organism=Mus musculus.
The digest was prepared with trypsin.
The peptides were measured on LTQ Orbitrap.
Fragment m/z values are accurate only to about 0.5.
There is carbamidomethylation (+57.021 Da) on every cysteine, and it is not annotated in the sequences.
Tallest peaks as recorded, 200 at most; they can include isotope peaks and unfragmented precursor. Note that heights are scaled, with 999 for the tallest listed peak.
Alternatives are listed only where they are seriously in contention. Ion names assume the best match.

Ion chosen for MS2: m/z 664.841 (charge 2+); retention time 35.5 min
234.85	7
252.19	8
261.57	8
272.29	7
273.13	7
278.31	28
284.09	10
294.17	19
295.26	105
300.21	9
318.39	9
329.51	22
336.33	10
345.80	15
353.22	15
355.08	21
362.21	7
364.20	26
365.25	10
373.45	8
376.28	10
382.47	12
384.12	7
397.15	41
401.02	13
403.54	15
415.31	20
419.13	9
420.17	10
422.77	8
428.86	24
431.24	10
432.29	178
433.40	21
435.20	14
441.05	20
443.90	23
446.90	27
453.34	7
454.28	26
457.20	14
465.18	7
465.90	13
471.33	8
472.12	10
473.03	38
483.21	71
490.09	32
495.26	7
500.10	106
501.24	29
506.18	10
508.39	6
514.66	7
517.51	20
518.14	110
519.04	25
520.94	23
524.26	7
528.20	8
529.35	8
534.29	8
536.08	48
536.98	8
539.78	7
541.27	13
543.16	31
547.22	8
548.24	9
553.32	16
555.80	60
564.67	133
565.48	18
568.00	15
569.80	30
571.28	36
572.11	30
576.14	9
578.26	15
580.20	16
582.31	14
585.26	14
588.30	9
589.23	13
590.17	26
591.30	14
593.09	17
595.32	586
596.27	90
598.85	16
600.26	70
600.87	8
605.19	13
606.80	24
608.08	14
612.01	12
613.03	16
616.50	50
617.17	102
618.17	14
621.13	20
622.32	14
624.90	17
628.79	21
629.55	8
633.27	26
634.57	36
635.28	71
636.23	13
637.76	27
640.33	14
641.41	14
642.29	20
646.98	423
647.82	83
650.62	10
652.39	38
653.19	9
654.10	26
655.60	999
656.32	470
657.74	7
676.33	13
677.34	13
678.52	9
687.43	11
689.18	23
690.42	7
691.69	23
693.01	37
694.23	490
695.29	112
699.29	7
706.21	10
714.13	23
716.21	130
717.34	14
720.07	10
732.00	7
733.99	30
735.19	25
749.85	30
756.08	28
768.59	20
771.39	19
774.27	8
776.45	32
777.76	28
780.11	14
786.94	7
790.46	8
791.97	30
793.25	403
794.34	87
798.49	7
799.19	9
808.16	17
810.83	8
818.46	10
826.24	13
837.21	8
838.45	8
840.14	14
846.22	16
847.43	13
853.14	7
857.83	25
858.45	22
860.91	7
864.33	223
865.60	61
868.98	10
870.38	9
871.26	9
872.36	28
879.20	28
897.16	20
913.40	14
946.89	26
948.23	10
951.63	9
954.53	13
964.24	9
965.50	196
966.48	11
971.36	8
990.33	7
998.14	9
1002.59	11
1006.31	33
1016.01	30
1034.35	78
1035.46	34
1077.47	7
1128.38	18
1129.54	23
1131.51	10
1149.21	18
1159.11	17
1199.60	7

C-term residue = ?
R, arginine.

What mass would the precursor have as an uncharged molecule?
1327.667 Da. Working: subtract the proton mass 1.00728 from the m/z, then multiply by 2.

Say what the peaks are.
295.26 -> y2 +NR(+6.02); 432.29 -> y3 +H; 595.32 -> y4 +Y; 694.23 -> y5 +V; 793.25 -> y6 +V; 864.33 -> y7 +A; 965.50 -> y8 +T; 564.67 -> y9^2 +Y; 364.20 -> b3 +EAY; 536.08 -> b5 +TA; 635.28 -> b6 +V; 1034.35 -> b9 +VYH; 776.45 -> y6-NH3; 518.14 -> b5-H2O; 617.17 -> b6-H2O; 716.21 -> b7-H2O; 655.60 -> prec-H2O^2; 433.40 -> y3+i; 519.04 -> b5-H2O+i; 536.98 -> b5+i; 596.27 -> y4+i; 618.17 -> b6-H2O+i; 636.23 -> b6+i; 695.29 -> y5+i; 717.34 -> b7-H2O+i; 794.34 -> y6+i; 966.48 -> y8+i; 1035.46 -> b9+i

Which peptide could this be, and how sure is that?
EAYTAVVYHNR(+6.02)
Estimated confidence: confident, 99%

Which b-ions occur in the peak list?
b3, b5, b6 and b9.

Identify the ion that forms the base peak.
For m/z 655.60, the assignment is prec-H2O^2: the whole peptide after loss of water.